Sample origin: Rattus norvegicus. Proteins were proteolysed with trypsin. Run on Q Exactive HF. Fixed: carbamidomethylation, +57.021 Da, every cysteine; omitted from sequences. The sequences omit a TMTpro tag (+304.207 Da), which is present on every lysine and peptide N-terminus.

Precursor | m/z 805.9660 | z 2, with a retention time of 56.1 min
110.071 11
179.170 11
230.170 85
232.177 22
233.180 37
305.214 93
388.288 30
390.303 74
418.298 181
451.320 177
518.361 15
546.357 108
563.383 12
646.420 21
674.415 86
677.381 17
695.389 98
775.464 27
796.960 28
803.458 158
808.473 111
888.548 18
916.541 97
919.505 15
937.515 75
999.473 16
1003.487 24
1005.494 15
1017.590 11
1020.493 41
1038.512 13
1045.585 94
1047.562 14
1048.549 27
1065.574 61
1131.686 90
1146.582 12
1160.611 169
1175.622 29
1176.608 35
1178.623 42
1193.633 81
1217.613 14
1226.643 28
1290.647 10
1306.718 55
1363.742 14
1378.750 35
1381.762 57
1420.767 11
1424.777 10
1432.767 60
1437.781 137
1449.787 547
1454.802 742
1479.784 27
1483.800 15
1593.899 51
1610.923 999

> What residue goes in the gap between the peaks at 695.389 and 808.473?
A gap of 113.084 fits leucine or isoleucine (L/I), residue mass 113.084.

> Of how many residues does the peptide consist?
8 amino acid residues.

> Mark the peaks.
- 305.21: whole tag
- 390.30: a1
- 418.30: b1
- 451.32: y1
- 518.36: a2
- 546.36: b2
- 646.42: a3
- 674.42: b3
- 677.38: y3-H2O
- 695.39: y3
- 775.46: a4
- 796.96: parent-H2O++
- 803.46: b4
- 808.47: y4
- 888.55: a5
- 916.54: b5
- 919.51: y5-H2O
- 937.52: y5
- 1017.59: a6
- 1045.59: b6
- 1047.56: y6-H2O
- 1048.55: y6-NH3
- 1065.57: y6
- 1160.61: b7
- 1175.62: y7-H2O
- 1176.61: y7-NH3
- 1193.63: y7
- 1610.92: parent

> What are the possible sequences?
#1 LQQELEDK (confident, 99%)

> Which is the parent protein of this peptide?
Unconventional myosin-XVIIIa (Myo18a, D3ZFD0), residues 1379 to 1386.

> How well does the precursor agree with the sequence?
The calculated m/z comes out at 805.9659, for an error of +0.1 ppm.

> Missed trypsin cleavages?
None present.

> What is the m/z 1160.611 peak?
For m/z 1160.611, the assignment is b7: the first 7 residues (LQQELED), charge 1+.